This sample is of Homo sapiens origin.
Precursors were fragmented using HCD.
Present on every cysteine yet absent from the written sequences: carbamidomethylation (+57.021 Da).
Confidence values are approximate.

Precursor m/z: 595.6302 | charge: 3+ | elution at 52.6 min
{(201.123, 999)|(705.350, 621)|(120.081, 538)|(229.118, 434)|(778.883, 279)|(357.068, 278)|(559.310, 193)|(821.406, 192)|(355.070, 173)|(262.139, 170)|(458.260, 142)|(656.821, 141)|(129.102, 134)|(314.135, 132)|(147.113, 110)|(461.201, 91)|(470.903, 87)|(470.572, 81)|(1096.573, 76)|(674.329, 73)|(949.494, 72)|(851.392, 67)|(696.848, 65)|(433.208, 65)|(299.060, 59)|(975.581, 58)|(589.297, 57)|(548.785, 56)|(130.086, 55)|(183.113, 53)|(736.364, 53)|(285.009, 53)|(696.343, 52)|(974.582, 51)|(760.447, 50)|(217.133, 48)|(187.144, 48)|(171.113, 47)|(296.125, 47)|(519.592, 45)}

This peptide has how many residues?
It has 15 residues.

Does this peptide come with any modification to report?
No, none.

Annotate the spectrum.
120.081 → imm. F
129.102 → y1-H2O+
130.086 → y1-NH3+
147.113 → y1+
201.123 → a2+
229.118 → b2+
262.139 → y2+
296.125 → PTD-H2O internal
314.135 → PTD internal
458.260 → y4+
461.201 → FPTD internal
470.572 → y12+++
470.903 → y12+++ M+1
519.592 → y13+++
548.785 → y9++
559.310 → y5+
589.297 → PTDFK internal
656.821 → y11++
674.329 → y6+
696.343 → y12-H2O++
696.848 → y12-NH3++
705.350 → y12++
736.364 → PTDFKF internal
778.883 → y13++
821.406 → y7+
949.494 → y8+
1096.573 → y9+

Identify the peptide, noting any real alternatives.
DLFPTDFKFDTPVDK [confident, 99%]